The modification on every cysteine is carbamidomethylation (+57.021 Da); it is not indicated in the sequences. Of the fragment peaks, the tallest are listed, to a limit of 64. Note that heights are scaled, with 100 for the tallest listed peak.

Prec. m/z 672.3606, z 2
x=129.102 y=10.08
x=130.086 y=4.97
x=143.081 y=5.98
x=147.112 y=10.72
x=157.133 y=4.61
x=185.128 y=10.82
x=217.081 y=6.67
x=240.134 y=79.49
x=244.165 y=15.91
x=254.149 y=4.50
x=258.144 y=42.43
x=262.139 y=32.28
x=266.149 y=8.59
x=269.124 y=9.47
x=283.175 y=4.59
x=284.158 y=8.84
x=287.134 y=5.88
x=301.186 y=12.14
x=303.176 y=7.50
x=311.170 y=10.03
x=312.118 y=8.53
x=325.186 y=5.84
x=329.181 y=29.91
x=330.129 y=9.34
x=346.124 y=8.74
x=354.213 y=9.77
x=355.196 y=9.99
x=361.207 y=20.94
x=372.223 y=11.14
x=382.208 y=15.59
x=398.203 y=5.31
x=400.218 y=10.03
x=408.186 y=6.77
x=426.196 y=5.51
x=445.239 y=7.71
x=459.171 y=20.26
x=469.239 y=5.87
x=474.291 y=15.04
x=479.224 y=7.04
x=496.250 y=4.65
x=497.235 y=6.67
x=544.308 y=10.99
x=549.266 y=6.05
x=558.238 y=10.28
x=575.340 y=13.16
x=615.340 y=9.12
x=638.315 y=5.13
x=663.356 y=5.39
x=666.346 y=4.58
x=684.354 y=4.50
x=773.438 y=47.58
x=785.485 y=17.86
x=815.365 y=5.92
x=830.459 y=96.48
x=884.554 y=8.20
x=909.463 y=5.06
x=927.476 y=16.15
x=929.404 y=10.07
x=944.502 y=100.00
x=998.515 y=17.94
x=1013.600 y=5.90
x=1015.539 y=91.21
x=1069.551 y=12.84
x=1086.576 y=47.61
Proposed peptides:
1. GSLAANGPTTLVDK | 0.99
Modifications: none
Explained intensity: 74%
Cleavages seen: 10 of 13
Protein match: Nuclear pore complex protein Nup50 (NUP50, Q9UKX7)
Position in protein: 114-127
Taxon: Homo sapiens
Neutral mass: 1342.707 Da
Order not shown by the fragments: G1-L3, P8-T9
Ion assignments: 944.502: y9, 830.459: y8, 1015.539: y10, 240.134: b3-H2O, 1086.576: y11, 773.438: y7, 258.144: b3, 262.139: y2, 329.181: b4, 361.207: y3, 998.515: y10-NH3, 927.476: y9-NH3, 382.208: b5-H2O, 474.291: y4, 575.340: y5, 1069.551: y11-NH3, 301.186: a4, 372.223: a5, 185.128: internal LA, 147.112: y1, 129.102: y1-H2O, 311.170: b4-H2O, 400.218: b5, 269.124: internal NGP, 497.235: b6-NH3, 143.081: internal AA, 663.356: p-H2O++, 130.086: y1-NH3, 496.250: b6-H2O, 157.133: internal LA-CO

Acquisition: The sample comes from Homo sapiens. Fragmentation: HCD.